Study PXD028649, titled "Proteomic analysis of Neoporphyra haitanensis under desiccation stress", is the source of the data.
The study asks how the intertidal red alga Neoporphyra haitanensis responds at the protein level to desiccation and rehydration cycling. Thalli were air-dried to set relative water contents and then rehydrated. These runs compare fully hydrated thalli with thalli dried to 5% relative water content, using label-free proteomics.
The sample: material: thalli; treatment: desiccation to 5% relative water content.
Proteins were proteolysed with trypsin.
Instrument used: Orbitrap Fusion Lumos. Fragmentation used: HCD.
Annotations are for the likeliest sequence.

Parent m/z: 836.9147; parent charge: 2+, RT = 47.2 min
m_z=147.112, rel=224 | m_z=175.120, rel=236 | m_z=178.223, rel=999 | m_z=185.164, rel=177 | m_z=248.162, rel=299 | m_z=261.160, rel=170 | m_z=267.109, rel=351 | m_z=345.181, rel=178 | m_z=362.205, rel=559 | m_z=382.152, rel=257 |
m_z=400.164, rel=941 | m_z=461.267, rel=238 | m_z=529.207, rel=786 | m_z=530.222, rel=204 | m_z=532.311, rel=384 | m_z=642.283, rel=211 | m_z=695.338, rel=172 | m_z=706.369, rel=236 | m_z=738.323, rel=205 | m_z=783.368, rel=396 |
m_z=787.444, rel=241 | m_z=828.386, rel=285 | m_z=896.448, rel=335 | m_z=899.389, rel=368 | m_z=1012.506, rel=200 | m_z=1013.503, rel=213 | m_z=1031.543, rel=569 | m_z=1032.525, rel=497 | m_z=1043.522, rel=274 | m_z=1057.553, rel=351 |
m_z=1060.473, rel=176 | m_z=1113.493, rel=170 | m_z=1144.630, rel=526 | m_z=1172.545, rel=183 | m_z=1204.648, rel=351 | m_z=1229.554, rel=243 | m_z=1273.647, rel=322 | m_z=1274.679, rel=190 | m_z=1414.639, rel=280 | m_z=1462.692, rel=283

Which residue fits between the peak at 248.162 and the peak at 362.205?
A residue mass of 114.043, that of asparagine (N), matches the observed gap of 114.043.

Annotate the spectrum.
147.112 -> y1+ +K, 248.162 -> y2+ +T, 362.205 -> y3+ +N, 461.267 -> y4+ +V, 532.311 -> y5+ +A, 1031.543 -> y10+, 1144.630 -> y11+ +L, 1273.647 -> y12+ +E, 400.164 -> b3+ +DFH, 529.207 -> b4+ +E, 642.283 -> b5+ +L, 899.389 -> b8+ +GEA, 345.181 -> y3-NH3+, 382.152 -> b3-H2O+, 828.386 -> precursor-NH3++, 267.109 -> int(HE)

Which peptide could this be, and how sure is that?
DFHELGEALEAVNTK - 99%

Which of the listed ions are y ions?
y1, y2, y3, y4, y5, y10, y11 and y12.

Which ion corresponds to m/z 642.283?
What appears at m/z 642.283 is b5+, namely the first 5 residues (DFHEL), charge 1+.

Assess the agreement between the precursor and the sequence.
Referenced to the computed m/z of 836.9125, the error is +2.6 ppm.

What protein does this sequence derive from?
Uncharacterized protein (I4F81_005478, A0ACC3BZK3, Pyropia yezoensis), residues 979 to 993.